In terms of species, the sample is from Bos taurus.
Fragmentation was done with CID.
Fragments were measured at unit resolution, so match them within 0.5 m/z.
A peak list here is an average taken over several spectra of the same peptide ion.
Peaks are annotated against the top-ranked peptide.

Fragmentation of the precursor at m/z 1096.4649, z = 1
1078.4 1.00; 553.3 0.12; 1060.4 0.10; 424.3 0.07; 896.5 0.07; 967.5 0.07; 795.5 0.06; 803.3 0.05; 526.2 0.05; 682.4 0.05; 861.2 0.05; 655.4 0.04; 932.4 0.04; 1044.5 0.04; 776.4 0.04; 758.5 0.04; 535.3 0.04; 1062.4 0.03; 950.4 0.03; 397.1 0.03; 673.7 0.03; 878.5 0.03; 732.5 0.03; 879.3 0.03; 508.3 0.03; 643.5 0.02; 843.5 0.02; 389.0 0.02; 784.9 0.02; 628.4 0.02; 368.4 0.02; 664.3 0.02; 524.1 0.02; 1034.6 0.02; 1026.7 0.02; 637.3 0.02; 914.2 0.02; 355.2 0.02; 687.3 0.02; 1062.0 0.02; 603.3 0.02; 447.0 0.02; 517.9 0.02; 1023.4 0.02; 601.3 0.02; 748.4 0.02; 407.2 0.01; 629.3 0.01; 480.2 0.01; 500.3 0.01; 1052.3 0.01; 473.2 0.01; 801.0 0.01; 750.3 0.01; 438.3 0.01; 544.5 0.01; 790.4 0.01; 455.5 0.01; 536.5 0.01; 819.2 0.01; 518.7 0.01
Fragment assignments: 553.3: y5, 896.5: y8, 967.5: y9, 655.4: b6-18, 932.4: b9-18, 1078.4: precursor-18
Candidates, best first: {"EATLEECCAK": "high, 99%"}
Modified residues: none
Elemental formula: C43H73N11O18S2
Calculated mass: 1095.4576 Da
Matched intensity: 49%
Backbone bonds with an ion: 3 of 9